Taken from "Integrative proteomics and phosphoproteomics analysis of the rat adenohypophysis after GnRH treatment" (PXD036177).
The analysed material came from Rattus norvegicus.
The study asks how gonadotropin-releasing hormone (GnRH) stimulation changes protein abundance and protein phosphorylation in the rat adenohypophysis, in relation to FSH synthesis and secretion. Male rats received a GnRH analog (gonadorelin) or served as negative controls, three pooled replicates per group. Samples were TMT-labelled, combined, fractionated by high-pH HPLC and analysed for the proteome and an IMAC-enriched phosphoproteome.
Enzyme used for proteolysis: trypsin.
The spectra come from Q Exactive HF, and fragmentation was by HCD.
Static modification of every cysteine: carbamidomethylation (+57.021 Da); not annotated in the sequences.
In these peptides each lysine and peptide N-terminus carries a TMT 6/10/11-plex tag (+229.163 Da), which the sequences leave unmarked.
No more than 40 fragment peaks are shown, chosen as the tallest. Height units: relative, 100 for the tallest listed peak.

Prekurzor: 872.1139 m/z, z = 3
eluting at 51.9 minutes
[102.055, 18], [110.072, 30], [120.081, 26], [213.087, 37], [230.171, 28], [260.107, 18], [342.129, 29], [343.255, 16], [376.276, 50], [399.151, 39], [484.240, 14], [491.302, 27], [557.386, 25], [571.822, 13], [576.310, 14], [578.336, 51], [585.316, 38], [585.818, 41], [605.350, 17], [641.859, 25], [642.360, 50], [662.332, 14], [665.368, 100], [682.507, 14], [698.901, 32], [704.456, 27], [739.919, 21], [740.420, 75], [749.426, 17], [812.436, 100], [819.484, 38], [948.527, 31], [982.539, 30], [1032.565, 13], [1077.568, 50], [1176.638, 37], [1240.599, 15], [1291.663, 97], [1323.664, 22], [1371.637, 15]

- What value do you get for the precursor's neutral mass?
  M = (m/z − 1.00728) × 3 = 2613.320 Da.

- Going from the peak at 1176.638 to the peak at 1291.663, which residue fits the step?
  Gap: 115.025 | Match: aspartate (D) | Residue mass: 115.027

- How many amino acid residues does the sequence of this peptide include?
  19 residues.

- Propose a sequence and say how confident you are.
  LTIFDEEVDPDEGLFSSDK
Confidence in the match: confident, 99%
Other candidates: none close

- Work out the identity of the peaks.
  376.276 (y1); 491.302 (y2); 578.336 (y3); 665.368 (y4); 812.436 (y5); 982.539 (y7); 1323.664 (y10); 662.332 (y10++); 343.255 (b1); 557.386 (b3); 704.456 (b4); 819.484 (b5); 948.527 (b6); 1077.568 (b7); 1176.638 (b8); 1291.663 (b9); 213.087 (int. DP); 342.129 (int. PDE); 399.151 (int. PDEG); 102.055 (immonium E); 120.081 (immonium F); 230.171 (intact tag)

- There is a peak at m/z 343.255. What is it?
  m/z 343.255, ion b1, the first residue (L), charge 1+.

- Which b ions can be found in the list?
  b1, b3, b4, b5, b6, b7, b8 and b9.

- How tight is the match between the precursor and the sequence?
  That is an error of +3.6 ppm, since the calculated m/z is 872.1107.

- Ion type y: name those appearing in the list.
  y1, y2, y3, y4, y5, y7 and y10.